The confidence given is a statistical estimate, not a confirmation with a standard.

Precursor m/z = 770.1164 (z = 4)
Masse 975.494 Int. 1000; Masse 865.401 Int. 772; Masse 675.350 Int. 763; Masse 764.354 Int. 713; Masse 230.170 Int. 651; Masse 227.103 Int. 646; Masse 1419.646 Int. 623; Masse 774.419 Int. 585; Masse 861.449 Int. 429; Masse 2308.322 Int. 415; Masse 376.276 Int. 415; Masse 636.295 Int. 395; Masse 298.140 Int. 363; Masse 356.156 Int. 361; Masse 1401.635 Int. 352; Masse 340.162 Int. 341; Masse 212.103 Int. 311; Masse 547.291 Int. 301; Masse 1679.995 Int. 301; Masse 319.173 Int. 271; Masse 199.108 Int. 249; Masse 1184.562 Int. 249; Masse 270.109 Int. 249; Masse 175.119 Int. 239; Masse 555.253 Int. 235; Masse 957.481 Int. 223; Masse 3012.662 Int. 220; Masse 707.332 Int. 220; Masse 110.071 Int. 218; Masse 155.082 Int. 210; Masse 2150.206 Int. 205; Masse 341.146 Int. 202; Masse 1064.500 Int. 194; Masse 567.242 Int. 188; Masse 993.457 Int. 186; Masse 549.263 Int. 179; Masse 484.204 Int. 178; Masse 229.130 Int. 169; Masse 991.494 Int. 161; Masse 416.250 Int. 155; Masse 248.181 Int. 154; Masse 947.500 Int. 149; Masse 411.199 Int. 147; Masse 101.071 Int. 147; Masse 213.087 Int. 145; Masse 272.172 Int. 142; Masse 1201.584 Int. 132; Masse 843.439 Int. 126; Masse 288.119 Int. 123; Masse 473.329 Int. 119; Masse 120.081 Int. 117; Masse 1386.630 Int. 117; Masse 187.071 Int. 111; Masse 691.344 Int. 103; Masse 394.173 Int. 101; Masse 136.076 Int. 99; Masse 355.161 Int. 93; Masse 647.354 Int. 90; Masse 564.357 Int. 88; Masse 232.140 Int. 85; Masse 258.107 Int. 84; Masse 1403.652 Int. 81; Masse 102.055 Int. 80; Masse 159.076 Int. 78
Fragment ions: 175.12 y1 +R, 232.14 y2 +G, 319.17 y3 +S, 549.26 y5 +TE, 636.30 y6 +S, 707.33 y7 +A, 764.35 y8 +G, 865.40 y9 +T, 993.46 y10 +Q, 1064.50 y11 +A, 1419.65 y15, 416.25 b1 +[TMT6plex]-W, 547.29 b2 +M, 675.35 b3 +Q, 774.42 b4 +V, 861.45 b5 +S, 975.49 b6 +N, 1201.58 b8 +PE, 1401.64 y15-18, 843.44 b5-18, 957.48 b6-18, 1184.56 b8-17, 647.35 a3, 947.50 a6, 159.08 internal TG, 187.07 internal GE, 199.11 internal PE-28, 212.10 internal NP, 227.10 internal PE, 258.11 internal EAG, 270.11 internal GET-18, 288.12 internal GET, 298.14 internal PEA, 341.15 internal NPE, 355.16 internal PEAG, 356.16 internal P[Oxidation]GGQ, 484.20 internal PEAGE, 555.25 internal P[Oxidation]GGQAQ, 101.07 imm Q, 102.06 imm E, 230.17 cleaved tag
What it could be:
  [TMT6plex]-WMQVSNPEAGETVP[Oxidation]GGQAQTGASTESGR	0.99
PTMs: a TMT 6/10/11-plex tag on the N-terminus and oxidation on P14; Formula: C124[13C]4H202N37[15N]O48S; Calculated mass: 3076.4359 Da; Error: +0.2 ppm; Matched intensity: 75%; Cleavages seen: 18 of 27; Protein's organism: Homo sapiens

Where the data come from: Sample species: Homo sapiens. Sample details: material: esophageal biopsy; multiplexed: Barrett's esophagus, paired adjacent normal and non-Barrett's control biopsies. Digested with trypsin. Instrument | Q Exactive HF-X. Charge deconvolution was applied to those fragments whose charge was readable.